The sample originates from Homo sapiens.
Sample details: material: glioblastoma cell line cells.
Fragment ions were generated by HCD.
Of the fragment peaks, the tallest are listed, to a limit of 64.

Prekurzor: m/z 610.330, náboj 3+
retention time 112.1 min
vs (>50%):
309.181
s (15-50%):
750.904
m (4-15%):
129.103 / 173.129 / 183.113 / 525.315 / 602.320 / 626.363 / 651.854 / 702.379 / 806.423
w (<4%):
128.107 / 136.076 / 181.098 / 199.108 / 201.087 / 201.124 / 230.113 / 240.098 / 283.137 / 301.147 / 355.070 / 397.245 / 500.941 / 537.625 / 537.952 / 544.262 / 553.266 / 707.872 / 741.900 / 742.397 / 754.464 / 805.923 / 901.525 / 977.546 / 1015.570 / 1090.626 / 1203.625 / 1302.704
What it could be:
1. VTQPTVGMNFKTPRGPV [99%]
Modifications: none; Chemical formula: C81H133N23O23S; Share of listed intensity explained: 36%; Backbone bonds with an ion: 9 of 16
Peak identities: 525.32 y(5), 754.46 y(7), 901.53 y(8), 1015.57 y(9), 1302.70 y(12), 651.85 y(12)(2+), 702.38 y(13)(2+), 750.90 y(14)(2+), 500.94 y(14)(3+), 201.12 b(2), 1203.63 b(11), 602.32 b(11)(2+), 741.90 y(14)-H2O(2+), 742.40 y(14)-NH3(2+), 805.92 y(15)-H2O(2+), 806.42 y(15)-NH3(2+), 183.11 b(2)-H2O, 173.13 a(2)